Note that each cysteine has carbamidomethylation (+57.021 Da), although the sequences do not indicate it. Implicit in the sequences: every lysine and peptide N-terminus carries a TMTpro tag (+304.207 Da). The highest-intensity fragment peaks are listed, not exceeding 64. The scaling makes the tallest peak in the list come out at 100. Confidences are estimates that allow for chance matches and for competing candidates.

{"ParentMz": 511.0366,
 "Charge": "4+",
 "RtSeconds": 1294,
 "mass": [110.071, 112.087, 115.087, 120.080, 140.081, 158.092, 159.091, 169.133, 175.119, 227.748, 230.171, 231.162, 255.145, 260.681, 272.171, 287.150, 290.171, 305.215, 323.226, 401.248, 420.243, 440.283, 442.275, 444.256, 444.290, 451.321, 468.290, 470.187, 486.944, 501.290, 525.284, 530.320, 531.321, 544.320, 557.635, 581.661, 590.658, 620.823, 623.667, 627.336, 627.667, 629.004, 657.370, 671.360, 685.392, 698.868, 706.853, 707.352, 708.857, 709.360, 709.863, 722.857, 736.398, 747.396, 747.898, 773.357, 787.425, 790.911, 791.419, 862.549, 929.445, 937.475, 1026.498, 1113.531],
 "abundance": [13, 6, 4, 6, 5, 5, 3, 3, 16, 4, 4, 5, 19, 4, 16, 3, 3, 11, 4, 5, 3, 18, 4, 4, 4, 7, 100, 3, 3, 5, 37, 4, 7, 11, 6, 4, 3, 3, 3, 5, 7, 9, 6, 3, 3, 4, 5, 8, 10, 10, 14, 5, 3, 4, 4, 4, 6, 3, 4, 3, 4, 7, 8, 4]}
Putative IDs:
1. RSPGVFRPEQDPVPR | confident, 99%
Mods: only the fixed ones
Elemental formula: C84[13C]7H146N26[15N]2O25
Precursor error: -0.8 ppm
Share of listed intensity explained: 60%
Bonds covered: 11 of 14
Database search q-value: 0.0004
Peak assignments:
y1	175.119
y2	272.171
y4	468.290
y8	937.475
y10(2+)	620.823
y12(2+)	698.868
y13(2+)	747.396
y14(2+)	790.911
b1(2+)	231.162
b5(2+)	401.248
b9(3+)	444.256
b10(3+)	486.944
b11(2+)	787.425
b11(3+)	525.284
b12(3+)	557.635
b13(3+)	590.658
y1-NH3	158.092
y2-NH3	255.145
b2-NH3	531.321
b4-NH3	685.392
b7-NH3(2+)	544.320
b9-NH3(2+)	657.370
internal PEQD	470.187
imm(R-NH3)	112.087
imm(F)	120.080
whole tag	305.215
y13(2+) M+1	747.898
y14(2+) M+1	791.419

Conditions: The sample material stems from Homo sapiens. Recorded for this sample: material: cells. The proteins underwent trypsin digestion. MS/MS fragmentation: HCD.